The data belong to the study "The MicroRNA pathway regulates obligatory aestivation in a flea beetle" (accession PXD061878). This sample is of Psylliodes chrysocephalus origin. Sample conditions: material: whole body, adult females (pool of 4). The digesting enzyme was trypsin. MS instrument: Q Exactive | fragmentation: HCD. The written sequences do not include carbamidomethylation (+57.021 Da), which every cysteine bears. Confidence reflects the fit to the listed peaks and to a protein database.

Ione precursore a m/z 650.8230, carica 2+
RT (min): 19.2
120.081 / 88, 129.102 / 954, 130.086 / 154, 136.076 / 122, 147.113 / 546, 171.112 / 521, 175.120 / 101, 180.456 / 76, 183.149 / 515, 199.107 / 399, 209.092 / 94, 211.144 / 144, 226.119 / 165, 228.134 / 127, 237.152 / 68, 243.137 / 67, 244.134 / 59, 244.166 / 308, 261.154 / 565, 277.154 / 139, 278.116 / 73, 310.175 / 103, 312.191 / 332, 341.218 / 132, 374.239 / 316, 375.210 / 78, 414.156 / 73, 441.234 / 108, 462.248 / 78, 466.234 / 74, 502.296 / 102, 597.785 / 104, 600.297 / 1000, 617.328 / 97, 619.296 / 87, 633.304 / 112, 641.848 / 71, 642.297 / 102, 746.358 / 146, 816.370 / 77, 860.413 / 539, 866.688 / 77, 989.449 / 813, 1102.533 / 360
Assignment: TPIENEDQLNK
Confidence: almost certain
Theoretical neutral mass: 1299.6307 Da
Precursor mass error: +0.6 ppm
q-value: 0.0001
Species: Psylliodes chrysocephalus
Stretches of unproven order: none
Fragment matches: y1-H2O = 129.102, y1-NH3 = 130.086, y1 = 147.113, a2 = 171.112, int PI-CO = 183.149, b2 = 199.107, int PI = 211.144, int LN = 228.134, y2 = 261.154, b3 = 312.191, y3 = 374.239, b4 = 441.234, y4 = 502.296, y10^2 = 600.297, y5 = 617.328, y6 = 746.358, y7 = 860.413, y8 = 989.449, y9 = 1102.533